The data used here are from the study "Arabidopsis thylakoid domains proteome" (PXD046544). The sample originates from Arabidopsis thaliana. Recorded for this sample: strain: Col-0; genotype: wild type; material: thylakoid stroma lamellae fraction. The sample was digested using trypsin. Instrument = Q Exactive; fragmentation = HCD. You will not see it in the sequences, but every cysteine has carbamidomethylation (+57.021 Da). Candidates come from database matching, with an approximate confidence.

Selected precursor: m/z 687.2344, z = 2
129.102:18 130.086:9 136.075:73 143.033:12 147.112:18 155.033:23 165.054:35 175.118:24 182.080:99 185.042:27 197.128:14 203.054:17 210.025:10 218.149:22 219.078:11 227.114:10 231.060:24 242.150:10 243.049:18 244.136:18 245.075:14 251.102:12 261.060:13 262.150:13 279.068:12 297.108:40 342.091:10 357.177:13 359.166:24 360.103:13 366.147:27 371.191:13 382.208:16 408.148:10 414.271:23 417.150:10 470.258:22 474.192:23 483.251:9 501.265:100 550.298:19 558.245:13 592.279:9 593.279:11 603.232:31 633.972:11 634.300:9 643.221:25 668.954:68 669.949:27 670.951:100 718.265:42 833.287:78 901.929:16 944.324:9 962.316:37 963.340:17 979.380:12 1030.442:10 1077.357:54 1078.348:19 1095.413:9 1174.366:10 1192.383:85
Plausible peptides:
- SRN(+0.98)DEDDEDDY [0.98]
Mods: deamidation on N3
Elemental formula: C52H72N14O30
Calculated monoisotopic mass: 1372.4539 Da
Error: +0.3 ppm
Explained intensity: 39%
Bonds covered: 8 of 10
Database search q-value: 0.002
From protein: Transmembrane protein (AXX17_At5g56610, A0A178URW0)
Location: 178-188
Measured neutral mass: 1372.454 Da
Order taken from the database: S1-R2, E8-D9
Labelled peaks: 136.075: imm Y | 182.080: y1 | 227.114: b2-NH3 | 244.136: b2 | 297.108: y2 | 342.091: int N(+0.98)DE-H2O | 359.166: b3 | 360.103: int N(+0.98)DE | 417.150: b7++ | 474.192: b4 | 603.232: b5 | 718.265: b6 | 833.287: b7 | 944.324: b8-H2O | 1077.357: b9 | 1174.366: b10-H2O | 1192.383: b10